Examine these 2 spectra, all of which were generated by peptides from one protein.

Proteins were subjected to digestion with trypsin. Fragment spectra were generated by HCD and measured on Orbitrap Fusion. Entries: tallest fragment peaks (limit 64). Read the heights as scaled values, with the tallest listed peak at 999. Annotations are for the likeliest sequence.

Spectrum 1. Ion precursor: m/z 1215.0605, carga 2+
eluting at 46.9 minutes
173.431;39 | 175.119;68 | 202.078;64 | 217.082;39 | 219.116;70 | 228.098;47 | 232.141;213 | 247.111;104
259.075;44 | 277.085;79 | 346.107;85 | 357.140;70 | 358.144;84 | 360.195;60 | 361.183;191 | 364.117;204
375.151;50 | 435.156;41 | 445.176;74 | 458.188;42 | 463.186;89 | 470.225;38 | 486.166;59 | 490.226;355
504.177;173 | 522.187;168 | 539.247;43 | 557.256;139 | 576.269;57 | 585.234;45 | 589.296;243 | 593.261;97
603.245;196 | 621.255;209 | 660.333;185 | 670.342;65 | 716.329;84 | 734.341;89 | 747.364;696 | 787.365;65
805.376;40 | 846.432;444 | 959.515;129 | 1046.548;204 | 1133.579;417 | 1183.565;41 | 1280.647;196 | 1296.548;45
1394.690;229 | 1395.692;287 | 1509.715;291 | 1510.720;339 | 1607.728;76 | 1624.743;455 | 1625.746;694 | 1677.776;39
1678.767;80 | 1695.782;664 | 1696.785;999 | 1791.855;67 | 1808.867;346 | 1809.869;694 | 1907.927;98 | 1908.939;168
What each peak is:
y1+ 175.119
y2+ 232.141
y3+ 361.183
y4+ 490.226
y5+ 589.296
y6+ 660.333
y7+ 747.364
y8+ 846.432
y9+ 959.515
y10+ 1046.548
y11+ 1133.579
y12+ 1280.647
y13+ 1394.690
y14+ 1509.715
y15+ 1624.743
y16+ 1695.782
y17+ 1808.867
y18+ 1907.927
b4+ 375.151
b5+ 522.187
b6+ 621.255
b7+ 734.341
b8+ 805.376
b12+ 1296.548
y15-NH3+ 1607.728
y16-H2O+ 1677.776
y16-NH3+ 1678.767
y17-NH3+ 1791.855
b3-H2O+ 228.098
b4-H2O+ 357.140
b5-CH4SO+ 458.188
b5-H2O+ 504.177
b6-CH4SO+ 557.256
b6-H2O+ 603.245
b7-CH4SO+ 670.342
b7-H2O+ 716.329
b8-H2O+ 787.365
a6+ 593.261
internal SE 217.082
internal M[+15.9949]V-CO 219.116
internal M[+15.9949]V 247.111
internal EM[+15.9949]-H2O 259.075
internal EM[+15.9949] 277.085
internal SEM[+15.9949]-H2O 346.107
internal M[+15.9949]VL 360.195
internal SEM[+15.9949] 364.117
internal ASEM[+15.9949] 435.156
internal SEM[+15.9949]V 463.186
y13+ iso1 1395.692
y14+ iso1 1510.720
y15+ iso1 1625.746
y16+ iso1 1696.785
y17+ iso1 1809.869
y18+ iso1 1908.939
Peptide: SASEM[+15.9949]VLADDNFSSIVSAVEEGR
Conf.: 0.99
Close rivals: none

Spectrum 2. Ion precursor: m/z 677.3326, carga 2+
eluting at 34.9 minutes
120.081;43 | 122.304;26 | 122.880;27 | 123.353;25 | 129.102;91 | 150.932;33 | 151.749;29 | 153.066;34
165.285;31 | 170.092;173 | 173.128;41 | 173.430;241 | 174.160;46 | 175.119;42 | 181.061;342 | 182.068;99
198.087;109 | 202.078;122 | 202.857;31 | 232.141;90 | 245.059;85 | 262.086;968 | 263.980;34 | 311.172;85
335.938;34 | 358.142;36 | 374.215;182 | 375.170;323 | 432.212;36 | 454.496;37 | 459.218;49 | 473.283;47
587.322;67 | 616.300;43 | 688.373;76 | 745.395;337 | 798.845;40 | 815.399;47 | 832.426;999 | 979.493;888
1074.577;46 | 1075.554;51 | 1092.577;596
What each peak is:
y1+ 175.119
y2+ 232.141
y4+ 374.215
y5+ 473.283
y6+ 587.322
y7+ 688.373
y8+ 745.395
y9+ 832.426
y10+ 979.493
y11+ 1092.577
b2+ 262.086
b3+ 375.170
y9-NH3+ 815.399
y11-H2O+ 1074.577
y11-NH3+ 1075.554
b2-CH4SO+ 198.087
b2-NH3+ 245.059
b3-CH4SO+ 311.172
b3-NH3+ 358.142
immonium F 120.081
Peptide: NM[+15.9949]LFSGTNVAAGR
Conf.: 0.99
Close rivals: none

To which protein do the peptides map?
Calcium-transporting ATPase (atp2a1l, A0A1S3NFL1, Salmo salar).

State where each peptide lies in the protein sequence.
NMLFSGTNVAAGR (206-218), SASEMVLADDNFSSIVSAVEEGR (727-749).

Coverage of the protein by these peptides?
Out of 993 residues, 36; that is 4%.